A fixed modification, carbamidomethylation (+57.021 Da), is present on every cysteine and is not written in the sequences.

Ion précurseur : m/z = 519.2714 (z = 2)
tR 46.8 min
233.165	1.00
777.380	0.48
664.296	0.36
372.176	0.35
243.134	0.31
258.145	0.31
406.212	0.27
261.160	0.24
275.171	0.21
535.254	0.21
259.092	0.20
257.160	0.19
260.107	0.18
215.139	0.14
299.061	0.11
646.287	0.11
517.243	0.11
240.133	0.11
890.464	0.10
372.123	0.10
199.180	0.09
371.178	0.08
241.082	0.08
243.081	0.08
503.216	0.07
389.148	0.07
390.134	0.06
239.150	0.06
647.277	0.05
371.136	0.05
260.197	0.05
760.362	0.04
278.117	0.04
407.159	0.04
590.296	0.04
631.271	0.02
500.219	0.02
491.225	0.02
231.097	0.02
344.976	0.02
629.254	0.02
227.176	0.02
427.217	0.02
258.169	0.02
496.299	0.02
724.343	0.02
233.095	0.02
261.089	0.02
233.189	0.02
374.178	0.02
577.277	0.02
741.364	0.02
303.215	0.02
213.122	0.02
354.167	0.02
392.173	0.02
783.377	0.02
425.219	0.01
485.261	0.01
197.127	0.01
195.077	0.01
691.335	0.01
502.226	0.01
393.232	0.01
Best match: FLIEEMQK, probability 99%
Formula: C47H76N10O14S | Intensity explained: 85% | Taxon: Leishmania mexicana | Measured neutral mass: 1036.528 Da
Fragment assignments: y2 at 275.17 | y3 at 406.21 | y4 at 535.25 | y5 at 664.30 | y6 at 777.38 | y7 at 890.46 | b2 at 261.16 | y2-H2O at 257.16 | y2-NH3 at 258.15 | y4-H2O at 517.24 | y5-H2O at 646.29 | y5-NH3 at 647.28 | a2 at 233.17 | int LI-CO at 199.18 | int IE-CO at 215.14 | int LI at 227.18 | int EE-CO at 231.10 | int EM-CO at 233.10 | int EE-H2O at 241.08 | int EM-H2O at 243.08 | int IE at 243.13 | int EE at 259.09 | int MQ at 260.11 | int EM at 261.09 | int IEE-H2O at 354.17 | int EMQ-H2O at 371.14 | int EEM-H2O at 372.12 | int IEE at 372.18 | int EMQ at 389.15 | int EEM at 390.13 | int LIEE at 485.26 | int IEEM at 503.22

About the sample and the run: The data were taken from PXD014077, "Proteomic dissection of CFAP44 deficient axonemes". Sample source (organism): Leishmania mexicana MHOM/GT/2001/U1103. Promastigotes extracted with 1% octylglucoside, then 1M NaCl; flagellar skeletons purified by sucrose gradient centrifugation; FASP tryptic digestion; LC-MS/MS on Q Exactive; label-free quantitation (SINQ). Protease: trypsin. Peptides were fragmented with HCD and the spectra were recorded on Q Exactive.